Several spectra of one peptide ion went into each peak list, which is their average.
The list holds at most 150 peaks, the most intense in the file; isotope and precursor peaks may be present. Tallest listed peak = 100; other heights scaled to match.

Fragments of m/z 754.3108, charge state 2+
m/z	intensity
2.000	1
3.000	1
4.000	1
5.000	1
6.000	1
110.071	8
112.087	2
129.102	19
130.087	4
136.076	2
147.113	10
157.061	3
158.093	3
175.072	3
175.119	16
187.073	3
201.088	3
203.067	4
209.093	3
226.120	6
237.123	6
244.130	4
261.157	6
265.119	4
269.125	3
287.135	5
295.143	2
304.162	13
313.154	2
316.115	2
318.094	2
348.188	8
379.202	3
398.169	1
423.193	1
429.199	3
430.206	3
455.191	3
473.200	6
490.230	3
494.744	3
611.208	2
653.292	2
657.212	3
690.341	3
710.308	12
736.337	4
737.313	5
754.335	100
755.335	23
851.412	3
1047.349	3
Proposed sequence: SDDN(+0.98)SHSSDTISNK
Chance of being right: 99%
Other contenders: none found
Elemental formula: C57H90N18O30
Cleavages seen: 8 of 13
Protein: Magnesium and cobalt efflux protein CorC (corC, P0AE78)
Residues: 2-15
Protein's organism: Escherichia coli
Stretches of unproven order: S1-D2, N4-S5, S7-T10
Fragment assignments:
m/z 129.102: y1-H2O
m/z 147.113: y1
m/z 348.188: y3
m/z 110.071: H immonium
m/z 261.157: y2
m/z 130.087: y1-NH3
m/z 203.067: b2
m/z 244.130: y2-NH3
m/z 175.072: a2
m/z 1047.349: b10
m/z 494.744: y9^2
m/z 657.212: b6
m/z 851.412: y8
m/z 318.094: b3

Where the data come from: The sample originates from Escherichia coli. Dissociation method: HCD.